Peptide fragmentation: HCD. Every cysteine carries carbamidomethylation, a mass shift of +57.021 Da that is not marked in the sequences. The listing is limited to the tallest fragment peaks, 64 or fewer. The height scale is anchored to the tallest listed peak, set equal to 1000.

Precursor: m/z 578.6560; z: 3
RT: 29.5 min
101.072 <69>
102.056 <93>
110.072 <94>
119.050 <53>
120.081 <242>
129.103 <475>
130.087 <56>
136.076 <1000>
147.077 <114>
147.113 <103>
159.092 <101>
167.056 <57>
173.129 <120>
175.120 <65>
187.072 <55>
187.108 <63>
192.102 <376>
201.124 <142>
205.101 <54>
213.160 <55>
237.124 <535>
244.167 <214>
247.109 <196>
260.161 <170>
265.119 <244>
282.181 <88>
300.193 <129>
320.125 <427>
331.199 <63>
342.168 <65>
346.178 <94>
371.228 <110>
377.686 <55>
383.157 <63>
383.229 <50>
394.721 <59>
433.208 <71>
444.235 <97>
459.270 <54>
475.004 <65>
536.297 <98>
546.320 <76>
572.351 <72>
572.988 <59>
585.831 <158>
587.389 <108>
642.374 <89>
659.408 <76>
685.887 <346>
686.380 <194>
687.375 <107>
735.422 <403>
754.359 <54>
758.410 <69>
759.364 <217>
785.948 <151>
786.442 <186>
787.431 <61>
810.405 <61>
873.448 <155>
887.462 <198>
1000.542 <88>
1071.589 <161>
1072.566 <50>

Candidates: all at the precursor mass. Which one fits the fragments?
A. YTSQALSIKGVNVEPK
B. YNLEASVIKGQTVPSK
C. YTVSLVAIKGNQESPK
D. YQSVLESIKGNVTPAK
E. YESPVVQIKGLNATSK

YTVSLVAIKGNQESPK (C).

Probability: 99%
Fragment ions: 147.113 y1, 244.167 y2, 331.199 y3, 759.364 y7, 887.462 y8, 444.235 y8^2, 1000.542 y9, 1071.589 y10, 536.297 y10^2, 585.831 y11^2, 642.374 y12^2, 685.887 y13^2, 735.422 y14^2, 785.948 y15^2, 265.119 b2, 129.103 y1-H2O, 130.087 y1-NH3, 247.109 b2-H2O, 346.178 b3-H2O, 433.208 b4-H2O, 237.124 a2, 173.129 int TV-CO, 187.108 int VS, 201.124 int TV, 213.160 int LV, 282.181 int VSL-H2O, 300.193 int VSL, 371.228 int SLVA, 101.072 immonium Q, 102.056 immonium E, 136.076 immonium Y, 786.442 y15^2 13C